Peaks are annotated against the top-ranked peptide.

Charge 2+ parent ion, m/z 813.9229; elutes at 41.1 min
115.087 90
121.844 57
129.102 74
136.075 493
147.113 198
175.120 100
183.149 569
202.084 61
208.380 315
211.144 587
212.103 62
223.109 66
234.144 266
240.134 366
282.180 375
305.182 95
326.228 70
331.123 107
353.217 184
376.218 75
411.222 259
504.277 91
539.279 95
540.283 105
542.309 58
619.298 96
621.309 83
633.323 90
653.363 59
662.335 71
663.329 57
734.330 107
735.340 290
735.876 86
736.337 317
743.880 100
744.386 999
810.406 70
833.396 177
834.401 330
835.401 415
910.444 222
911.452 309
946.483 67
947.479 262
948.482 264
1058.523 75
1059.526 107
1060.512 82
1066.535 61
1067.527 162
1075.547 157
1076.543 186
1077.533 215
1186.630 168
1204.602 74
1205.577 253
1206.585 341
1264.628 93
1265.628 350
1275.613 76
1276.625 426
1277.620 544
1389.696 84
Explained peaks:
240.134	b3
234.144	y2
147.113	y1
353.217	b4
833.396	y8
734.330	y7
619.298	y6
305.182	y3
504.277	y5
115.087	a2
376.218	y4
129.102	y1-H2O
946.483	y9
Possible peptides:
* AAPLAEQLVDDQAASK, 90%
Monoisotopic mass: 1625.8261 Da
Mass error: +3.2 ppm
Explained intensity: 15%
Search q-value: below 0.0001
Protein: Glucose-6-phosphate isomerase (RAM_14265, A0A9R0NVF2)
Location: 20-35

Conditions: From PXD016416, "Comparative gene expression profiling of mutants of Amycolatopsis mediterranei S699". Sample: Amycolatopsis mediterranei S699. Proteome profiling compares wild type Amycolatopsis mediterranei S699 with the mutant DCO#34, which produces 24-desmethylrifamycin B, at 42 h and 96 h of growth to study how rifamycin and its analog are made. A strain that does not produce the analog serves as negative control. The sample: material: cells. The proteins were cleaved with trypsin. Mass spectrometer used: Q Exactive.